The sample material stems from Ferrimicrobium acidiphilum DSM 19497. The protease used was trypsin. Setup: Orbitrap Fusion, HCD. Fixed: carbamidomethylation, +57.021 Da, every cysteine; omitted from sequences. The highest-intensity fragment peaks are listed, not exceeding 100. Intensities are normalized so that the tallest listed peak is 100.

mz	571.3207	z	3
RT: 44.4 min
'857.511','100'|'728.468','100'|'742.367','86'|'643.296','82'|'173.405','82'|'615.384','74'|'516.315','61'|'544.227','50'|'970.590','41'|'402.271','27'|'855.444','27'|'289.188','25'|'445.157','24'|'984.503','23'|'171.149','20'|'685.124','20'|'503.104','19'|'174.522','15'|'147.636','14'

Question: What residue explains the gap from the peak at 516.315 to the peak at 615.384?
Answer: Gap: 99.069 | Match: valine (V) | Residue mass: 99.068

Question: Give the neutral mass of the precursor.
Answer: M = (m/z − 1.00728) × 3 = 1710.940 Da.

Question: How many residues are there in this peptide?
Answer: 16 residues long.

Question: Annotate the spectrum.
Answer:
mz,ion
171.149,a2
289.188,y3
402.271,y4
445.157,internal DEEA
516.315,y5
615.384,y6
643.296,b6
728.468,y7
742.367,b7
855.444,b8
857.511,y8
970.590,y9
984.503,b9

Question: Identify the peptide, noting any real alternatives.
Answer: VVDEEAVIELVNIAAK (0.99)